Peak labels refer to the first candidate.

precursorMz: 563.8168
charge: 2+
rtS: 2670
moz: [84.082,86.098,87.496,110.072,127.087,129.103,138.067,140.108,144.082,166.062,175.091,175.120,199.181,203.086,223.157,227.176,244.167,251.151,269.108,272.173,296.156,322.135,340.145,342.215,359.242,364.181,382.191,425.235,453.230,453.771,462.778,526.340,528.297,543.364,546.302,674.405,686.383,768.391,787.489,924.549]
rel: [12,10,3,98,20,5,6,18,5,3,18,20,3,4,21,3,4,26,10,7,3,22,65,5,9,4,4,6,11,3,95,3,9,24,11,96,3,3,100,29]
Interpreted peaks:
| m/z | ion |
|---|---|
| 175.120 | y1 |
| 359.242 | y2 |
| 543.364 | y3 |
| 674.405 | y4 |
| 787.489 | y5 |
| 924.549 | y6 |
| 462.778 | y6++ |
| 528.297 | y7++ |
| 203.086 | b2 |
| 340.145 | b3 |
| 453.230 | b4 |
| 768.391 | b6 |
| 342.215 | y2-NH3 |
| 526.340 | y3-NH3 |
| 322.135 | b3-H2O |
| 175.091 | a2 |
| 425.235 | a4 |
| 223.157 | internal HL-CO |
| 251.151 | internal HL |
| 269.108 | internal MH |
| 382.191 | internal MHL |
| 86.098 | L/I immonium |
| 110.072 | H immonium |
Interpretation: AMHLMK(prop)K(prop)R, fairly high
Mods: propionylation on K6 and propionylation on K7
Elemental formula: C49H87N15O11S2
Monoisotopic mass: 1125.6151 Da
Error: +3.5 ppm
Protein: Protein FAM50A (FAM50A, Q14320)
Organism: Homo sapiens
Observed mass: 1125.619 Da

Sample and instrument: Organism: Homo sapiens. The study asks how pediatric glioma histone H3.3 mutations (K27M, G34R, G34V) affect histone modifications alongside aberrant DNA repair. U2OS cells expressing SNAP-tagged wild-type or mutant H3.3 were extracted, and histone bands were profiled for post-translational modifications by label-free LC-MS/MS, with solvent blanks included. Experimental condition: strain: U2OS; material: cells (histone gel bands from total extract). Proteins were digested with trypsin. Precursors were fragmented using HCD; instrument: Q Exactive HF.